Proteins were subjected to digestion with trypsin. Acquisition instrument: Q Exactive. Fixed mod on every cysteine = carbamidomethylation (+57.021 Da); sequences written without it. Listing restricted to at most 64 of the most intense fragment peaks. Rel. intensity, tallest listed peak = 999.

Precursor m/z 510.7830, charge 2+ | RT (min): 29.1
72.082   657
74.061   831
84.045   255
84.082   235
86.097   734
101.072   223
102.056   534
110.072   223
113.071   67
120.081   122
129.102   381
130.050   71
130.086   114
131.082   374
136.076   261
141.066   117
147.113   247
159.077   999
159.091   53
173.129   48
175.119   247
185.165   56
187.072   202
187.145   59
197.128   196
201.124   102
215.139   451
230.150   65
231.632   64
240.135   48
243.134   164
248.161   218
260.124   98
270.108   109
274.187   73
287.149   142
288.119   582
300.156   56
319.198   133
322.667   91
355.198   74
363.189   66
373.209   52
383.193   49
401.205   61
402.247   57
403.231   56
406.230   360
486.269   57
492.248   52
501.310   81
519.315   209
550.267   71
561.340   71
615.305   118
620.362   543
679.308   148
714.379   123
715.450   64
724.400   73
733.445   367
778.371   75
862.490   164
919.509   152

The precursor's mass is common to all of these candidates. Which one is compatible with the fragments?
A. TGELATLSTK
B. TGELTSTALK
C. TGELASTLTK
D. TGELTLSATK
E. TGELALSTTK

TGELTLSATK, candidate D.

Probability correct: 99%
Assignments: a1 at 74.06; Imm-E-H2O at 84.05; Imm-K-NH3 at 84.08; Imm-L/I at 86.10; Imm-E at 102.06; y1-H2O at 129.10; y1-NH3 at 130.09; a2 at 131.08; b2-H2O at 141.07; y1 at 147.11; b2 at 159.08; int. LS-CO at 173.13; int. GE at 187.07; int. LT-CO at 187.15; int. LT-H2O at 197.13; int. LS at 201.12; int. LT at 215.14; y2-H2O at 230.15; int. EL at 243.13; y2 at 248.16; a3 at 260.12; b3-H2O at 270.11; b3 at 288.12; int. GEL at 300.16; y3 at 319.20; a4 at 373.21; b4-H2O at 383.19; b4 at 401.21; y4 at 406.23; y5 at 519.32; y6 at 620.36; y7 at 733.45; y8 at 862.49; y9 at 919.51